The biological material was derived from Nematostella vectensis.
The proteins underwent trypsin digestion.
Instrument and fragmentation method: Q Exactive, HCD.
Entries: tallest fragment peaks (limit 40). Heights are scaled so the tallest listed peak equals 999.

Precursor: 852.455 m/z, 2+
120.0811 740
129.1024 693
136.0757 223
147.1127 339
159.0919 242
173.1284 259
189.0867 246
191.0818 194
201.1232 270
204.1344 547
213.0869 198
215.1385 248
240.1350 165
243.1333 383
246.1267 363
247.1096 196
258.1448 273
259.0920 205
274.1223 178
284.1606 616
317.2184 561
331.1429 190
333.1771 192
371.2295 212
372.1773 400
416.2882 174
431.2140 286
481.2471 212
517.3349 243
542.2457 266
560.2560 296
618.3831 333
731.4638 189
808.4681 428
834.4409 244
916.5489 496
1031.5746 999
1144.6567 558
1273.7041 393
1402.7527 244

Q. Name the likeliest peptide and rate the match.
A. TSLEEIDGQITTVLGK (99%)

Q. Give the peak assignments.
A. [(1031.5746, "y10"), (129.1024, "y1-18"), (284.1606, "b3-18"), (317.2184, "y3"), (1144.6567, "y11"), (204.1344, "y2"), (916.5489, "y9"), (372.1773, "internal-LEE"), (1273.7041, "y12"), (243.1333, "internal-LE"), (147.1127, "y1"), (618.3831, "y6"), (560.2560, "b5"), (431.2140, "b4"), (201.1232, "internal-SL"), (542.2457, "b5-18"), (173.1284, "internal-SL-28"), (215.1385, "internal-IT"), (189.0867, "b2"), (1402.7527, "y13"), (517.3349, "y5"), (371.2295, "internal-TVLG"), (259.0920, "internal-EE"), (731.4638, "y7"), (416.2882, "y4")]

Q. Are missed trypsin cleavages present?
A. Zero.